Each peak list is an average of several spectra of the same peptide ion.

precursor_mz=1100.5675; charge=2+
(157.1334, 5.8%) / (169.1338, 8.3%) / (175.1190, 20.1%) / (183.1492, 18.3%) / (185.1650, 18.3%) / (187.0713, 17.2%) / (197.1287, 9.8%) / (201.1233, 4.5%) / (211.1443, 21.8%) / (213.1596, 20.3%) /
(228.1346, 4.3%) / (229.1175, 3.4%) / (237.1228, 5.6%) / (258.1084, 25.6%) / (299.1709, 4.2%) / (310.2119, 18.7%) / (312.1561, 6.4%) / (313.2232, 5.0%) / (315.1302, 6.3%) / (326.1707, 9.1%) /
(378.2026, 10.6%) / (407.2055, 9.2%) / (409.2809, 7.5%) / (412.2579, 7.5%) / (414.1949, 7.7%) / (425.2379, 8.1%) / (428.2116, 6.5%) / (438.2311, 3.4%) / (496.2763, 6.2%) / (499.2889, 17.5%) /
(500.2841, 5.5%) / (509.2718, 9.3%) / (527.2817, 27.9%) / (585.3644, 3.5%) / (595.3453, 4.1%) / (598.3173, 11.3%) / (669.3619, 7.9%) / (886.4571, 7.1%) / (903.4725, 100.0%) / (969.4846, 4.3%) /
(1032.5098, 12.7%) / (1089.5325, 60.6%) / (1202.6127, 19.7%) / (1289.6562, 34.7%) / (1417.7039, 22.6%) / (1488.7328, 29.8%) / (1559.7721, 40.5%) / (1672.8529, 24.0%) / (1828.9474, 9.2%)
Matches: {"GEAIGVIAAQ(+0.98)SIGEPGTQLTMR": "almost certain"}
PTMs: deamidation on Q10
Elemental formula: C93H158N26O33S
Cleavages seen: 11 of 21
From protein: DNA-directed RNA polymerase subunit beta' (rpoC, P0A8T7)
Protein's organism: Escherichia coli
Residues whose order the peaks leave open: G1-E2, I4-G5, I7-Q10, P15-L19, T20-M21
Fragment matches:
(157.1334, 5.8%) [?] / (169.1338, 8.3%) [?] / (175.1190, 20.1%) [y1] / (183.1492, 18.3%) [?] / (185.1650, 18.3%) [int. VI-CO] / (187.0713, 17.2%) [b2] / (197.1287, 9.8%) [?] / (201.1233, 4.5%) [int. SI] / (211.1443, 21.8%) [?] / (213.1596, 20.3%) [int. VI] /
(228.1346, 4.3%) [?] / (229.1175, 3.4%) [?] / (237.1228, 5.6%) [?] / (258.1084, 25.6%) [b3] / (299.1709, 4.2%) [?] / (310.2119, 18.7%) [?] / (312.1561, 6.4%) [?] / (313.2232, 5.0%) [?] / (315.1302, 6.3%) [?] / (326.1707, 9.1%) [?] /
(378.2026, 10.6%) [?] / (407.2055, 9.2%) [y3] / (409.2809, 7.5%) [?] / (412.2579, 7.5%) [?] / (414.1949, 7.7%) [?] / (425.2379, 8.1%) [?] / (428.2116, 6.5%) [b5] / (438.2311, 3.4%) [?] / (496.2763, 6.2%) [?] / (499.2889, 17.5%) [a6] /
(500.2841, 5.5%) [a6 isotope] / (509.2718, 9.3%) [b6-H2O] / (527.2817, 27.9%) [b6] / (585.3644, 3.5%) [?] / (595.3453, 4.1%) [?] / (598.3173, 11.3%) [int. PGTQLT] / (669.3619, 7.9%) [?] / (886.4571, 7.1%) [y8-NH3] / (903.4725, 100.0%) [y8] / (969.4846, 4.3%) [?] /
(1032.5098, 12.7%) [y9] / (1089.5325, 60.6%) [y10] / (1202.6127, 19.7%) [y11] / (1289.6562, 34.7%) [y12] / (1417.7039, 22.6%) [?] / (1488.7328, 29.8%) [?] / (1559.7721, 40.5%) [?] / (1672.8529, 24.0%) [?] / (1828.9474, 9.2%) [?]

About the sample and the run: Origin (species): Escherichia coli. Fragmented using HCD.